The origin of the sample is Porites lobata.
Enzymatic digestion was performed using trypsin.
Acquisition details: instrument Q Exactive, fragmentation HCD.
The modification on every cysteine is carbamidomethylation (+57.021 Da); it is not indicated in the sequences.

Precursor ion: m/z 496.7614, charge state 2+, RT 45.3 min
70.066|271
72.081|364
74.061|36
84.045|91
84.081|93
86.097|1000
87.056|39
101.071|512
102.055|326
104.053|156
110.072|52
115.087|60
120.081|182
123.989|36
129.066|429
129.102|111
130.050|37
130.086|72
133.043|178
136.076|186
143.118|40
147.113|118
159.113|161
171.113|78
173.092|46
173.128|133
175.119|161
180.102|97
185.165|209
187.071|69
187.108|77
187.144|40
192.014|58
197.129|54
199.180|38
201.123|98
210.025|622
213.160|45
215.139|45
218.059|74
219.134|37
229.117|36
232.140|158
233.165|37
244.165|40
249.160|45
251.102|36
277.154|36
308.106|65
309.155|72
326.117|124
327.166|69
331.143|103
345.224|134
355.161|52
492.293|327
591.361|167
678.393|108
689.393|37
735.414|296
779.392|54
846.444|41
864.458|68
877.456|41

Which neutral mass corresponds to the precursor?
Neutral mass: 991.508 Da; formula: (m/z − 1.00728) × 2.

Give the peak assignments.
mz,ion
175.119,y1
232.140,y2
345.224,y3
492.293,y4
591.361,y5
678.393,y6
735.414,y7
864.458,y8
129.066,b2
846.444,y8-H2O
101.071,a2
143.118,int LG-CO
159.113,int SV-CO
171.113,int LG
187.071,int EG
187.108,int SV
72.081,imm V
84.045,imm E-H2O
86.097,imm L/I
102.055,imm E
120.081,imm F

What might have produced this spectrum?
GAEGSVFLGR
Est. probability: 99%

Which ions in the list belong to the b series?
b2.